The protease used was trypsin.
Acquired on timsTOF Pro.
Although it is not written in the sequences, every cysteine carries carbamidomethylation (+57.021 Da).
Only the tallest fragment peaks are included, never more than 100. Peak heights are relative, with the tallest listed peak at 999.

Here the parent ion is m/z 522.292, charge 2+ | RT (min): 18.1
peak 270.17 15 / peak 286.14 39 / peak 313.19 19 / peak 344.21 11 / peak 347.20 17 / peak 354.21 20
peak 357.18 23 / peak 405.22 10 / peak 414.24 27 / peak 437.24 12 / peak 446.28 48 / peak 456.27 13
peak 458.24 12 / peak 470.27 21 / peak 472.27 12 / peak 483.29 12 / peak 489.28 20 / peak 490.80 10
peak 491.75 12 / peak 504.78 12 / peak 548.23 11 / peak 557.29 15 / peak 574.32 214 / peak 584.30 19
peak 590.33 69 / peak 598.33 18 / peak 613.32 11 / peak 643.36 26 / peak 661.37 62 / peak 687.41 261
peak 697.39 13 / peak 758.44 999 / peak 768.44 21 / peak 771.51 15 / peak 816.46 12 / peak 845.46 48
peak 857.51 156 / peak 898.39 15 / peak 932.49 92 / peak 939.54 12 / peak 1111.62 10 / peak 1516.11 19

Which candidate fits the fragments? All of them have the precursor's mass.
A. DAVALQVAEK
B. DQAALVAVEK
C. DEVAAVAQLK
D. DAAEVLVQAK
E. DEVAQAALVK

Option A, DAVALQVAEK. Per candidate, the matched b and y ions number 11 for A, 1 for B, 0 for C, 1 for D and 0 for E.

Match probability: 99%
Peaks accounted for: 286.14 = b(3), 313.19 = internal ALQ, 344.21 = y(6)++, 347.20 = y(3), 357.18 = b(4), 456.27 = y(9)-NH3++, 470.27 = b(5), 557.29 = y(5)-NH3, 574.32 = y(5), 598.33 = b(6), 687.41 = y(6), 697.39 = b(7), 758.44 = y(7), 857.51 = y(8)